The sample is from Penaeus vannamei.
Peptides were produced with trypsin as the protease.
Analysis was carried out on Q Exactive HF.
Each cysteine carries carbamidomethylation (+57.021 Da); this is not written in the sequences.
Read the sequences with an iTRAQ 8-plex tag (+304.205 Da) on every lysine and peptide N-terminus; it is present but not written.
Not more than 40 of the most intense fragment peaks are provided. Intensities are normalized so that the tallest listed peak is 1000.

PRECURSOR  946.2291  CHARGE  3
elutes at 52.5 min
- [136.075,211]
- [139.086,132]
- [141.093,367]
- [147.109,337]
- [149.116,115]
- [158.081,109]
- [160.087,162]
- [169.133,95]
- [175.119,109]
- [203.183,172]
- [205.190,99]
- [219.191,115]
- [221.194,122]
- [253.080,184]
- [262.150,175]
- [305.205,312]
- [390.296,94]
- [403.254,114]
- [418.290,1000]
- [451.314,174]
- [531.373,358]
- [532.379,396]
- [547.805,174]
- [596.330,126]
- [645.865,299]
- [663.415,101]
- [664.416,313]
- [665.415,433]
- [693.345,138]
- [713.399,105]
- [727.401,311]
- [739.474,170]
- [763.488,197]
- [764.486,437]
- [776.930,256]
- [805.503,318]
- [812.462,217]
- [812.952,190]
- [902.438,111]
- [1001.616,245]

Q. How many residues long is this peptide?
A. The peptide is 21 residues long.

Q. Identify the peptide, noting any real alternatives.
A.
- IALHPEEPVYVAIVPVPGSLK [98%]

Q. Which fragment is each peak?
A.
  418.29 b1+
  805.50 y5+
  727.40 b10++
  645.87 b9++
  776.93 b11++
  1001.62 y7+
  812.46 b12++
  136.08 imm Y
  547.81 b7++
  451.31 y1+
  739.47 b4+
  596.33 b8++
  403.25 y5++
  390.30 a1+